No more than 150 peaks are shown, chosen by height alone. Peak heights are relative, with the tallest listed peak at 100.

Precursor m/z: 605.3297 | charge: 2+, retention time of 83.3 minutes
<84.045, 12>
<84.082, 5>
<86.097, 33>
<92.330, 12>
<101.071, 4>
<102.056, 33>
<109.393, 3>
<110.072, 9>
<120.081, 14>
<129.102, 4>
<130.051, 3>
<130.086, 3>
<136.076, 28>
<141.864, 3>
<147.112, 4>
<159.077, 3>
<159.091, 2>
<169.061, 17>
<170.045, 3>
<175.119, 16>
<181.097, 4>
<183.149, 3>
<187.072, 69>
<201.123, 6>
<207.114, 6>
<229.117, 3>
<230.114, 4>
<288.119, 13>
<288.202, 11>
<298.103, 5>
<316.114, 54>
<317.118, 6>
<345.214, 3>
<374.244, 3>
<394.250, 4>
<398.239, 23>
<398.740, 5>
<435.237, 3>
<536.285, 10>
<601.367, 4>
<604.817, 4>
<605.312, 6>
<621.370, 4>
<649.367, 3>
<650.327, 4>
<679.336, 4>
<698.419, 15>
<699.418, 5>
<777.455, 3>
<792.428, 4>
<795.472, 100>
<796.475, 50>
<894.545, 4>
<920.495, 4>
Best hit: [Acetyl]-SGEVPPNINIK (firm, 99%)
Mods: acetylation on the N-terminus
Elemental formula: C53H88N14O18
Bonds covered: 8 of 10
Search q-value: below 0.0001
Protein match: Sideroflexin-1 (Sfxn1, Q99JR1)
Location: 2-12
Protein's organism: Mus musculus
Observed mass: 1208.645 Da
Order not fixed by the main ion series: N7-I8, N9-I10
Peak identities: 84.045 (E-H2O immonium), 84.082 (K-NH3 immonium), 86.097 (L/I immonium), 102.056 (a1), 129.102 (y1-H2O), 130.051 (b1), 130.086 (y1-NH3), 147.112 (y1), 159.077 (a2), 169.061 (b2-H2O), 187.072 (b2), 201.123 (internal-EV-CO), 229.117 (internal-EV), 288.119 (a3), 298.103 (b3-H2O), 316.114 (b3), 317.118 (b3 13C), 374.244 (y3), 398.239 (y7^2), 398.740 (y7^2 13C), 536.285 (internal-PPNIN), 601.367 (y5), 649.367 (internal-PPNINI), 698.419 (y6), 699.418 (y6 13C), 795.472 (y7), 796.475 (y7 13C), 894.545 (y8)

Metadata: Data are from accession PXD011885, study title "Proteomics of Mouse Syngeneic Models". Derived from Mus musculus. The sample: strain: LLCsr; tumor type: lung cancer; extract: membrane-enriched fraction. Digestion of the proteins employed trypsin. The measurements used Q Exactive as the mass spectrometer and HCD for fragmentation.